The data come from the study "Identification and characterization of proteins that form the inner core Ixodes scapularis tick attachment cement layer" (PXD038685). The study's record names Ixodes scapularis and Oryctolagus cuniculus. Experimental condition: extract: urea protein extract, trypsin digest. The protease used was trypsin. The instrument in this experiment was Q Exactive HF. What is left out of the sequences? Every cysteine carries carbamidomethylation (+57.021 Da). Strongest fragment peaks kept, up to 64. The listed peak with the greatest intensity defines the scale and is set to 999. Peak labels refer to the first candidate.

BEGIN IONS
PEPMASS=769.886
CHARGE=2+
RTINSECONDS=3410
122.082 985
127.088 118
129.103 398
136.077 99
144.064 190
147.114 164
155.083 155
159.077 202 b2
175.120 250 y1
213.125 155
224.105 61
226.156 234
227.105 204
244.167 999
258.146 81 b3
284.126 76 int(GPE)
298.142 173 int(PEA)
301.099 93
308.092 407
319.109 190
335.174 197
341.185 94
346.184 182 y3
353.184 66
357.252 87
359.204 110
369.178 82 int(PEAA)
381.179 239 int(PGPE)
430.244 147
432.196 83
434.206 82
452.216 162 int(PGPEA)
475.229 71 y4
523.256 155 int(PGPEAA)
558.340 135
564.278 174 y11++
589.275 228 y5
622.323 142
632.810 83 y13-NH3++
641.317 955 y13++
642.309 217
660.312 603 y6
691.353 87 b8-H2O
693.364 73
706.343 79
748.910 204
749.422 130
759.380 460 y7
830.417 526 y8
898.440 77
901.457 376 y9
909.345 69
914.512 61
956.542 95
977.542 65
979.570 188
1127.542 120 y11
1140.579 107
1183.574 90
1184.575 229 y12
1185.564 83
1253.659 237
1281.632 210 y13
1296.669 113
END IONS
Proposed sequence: SAVPGPEAAVANEGNR, probability 99%
Formula: C63H103N21O24 | Calculated monoisotopic mass: 1537.7485 Da | Matched intensity: 43% | Bond coverage: 12 of 15 | Observed mass: 1537.757 Da